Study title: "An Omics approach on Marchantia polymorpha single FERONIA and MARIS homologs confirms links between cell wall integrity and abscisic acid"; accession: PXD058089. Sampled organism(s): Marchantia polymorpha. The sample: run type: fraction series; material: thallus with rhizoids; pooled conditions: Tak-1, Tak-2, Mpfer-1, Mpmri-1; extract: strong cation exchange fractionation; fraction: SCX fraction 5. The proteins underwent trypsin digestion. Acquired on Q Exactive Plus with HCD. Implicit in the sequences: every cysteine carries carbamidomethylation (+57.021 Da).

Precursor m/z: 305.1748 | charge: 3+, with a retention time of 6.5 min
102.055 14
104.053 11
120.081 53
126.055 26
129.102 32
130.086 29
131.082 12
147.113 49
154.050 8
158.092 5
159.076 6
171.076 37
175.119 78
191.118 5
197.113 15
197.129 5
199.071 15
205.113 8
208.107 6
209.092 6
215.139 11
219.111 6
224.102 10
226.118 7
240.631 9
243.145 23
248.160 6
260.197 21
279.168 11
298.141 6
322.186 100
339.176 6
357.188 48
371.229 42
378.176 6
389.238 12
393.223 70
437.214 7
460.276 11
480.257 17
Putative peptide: NKNPAEIK
How sure: 99%
PTMs: none | Formula: C39H68N12O13 | Error: -0.3 ppm | Explained intensity: 38% | Bond coverage: 6 of 7 | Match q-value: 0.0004
Identified fragments: 147.113: y1, 260.197: y2, 389.238: y3, 460.276: y4, 279.168: y5(2+), 243.145: b2, 357.188: b3, 129.102: y1-H2O, 130.086: y1-NH3, 371.229: y3-H2O, 226.118: b2-NH3, 339.176: b3-H2O, 437.214: b4-NH3, 219.111: b4-NH3(2+), 298.141: int PAE, 102.055: E immonium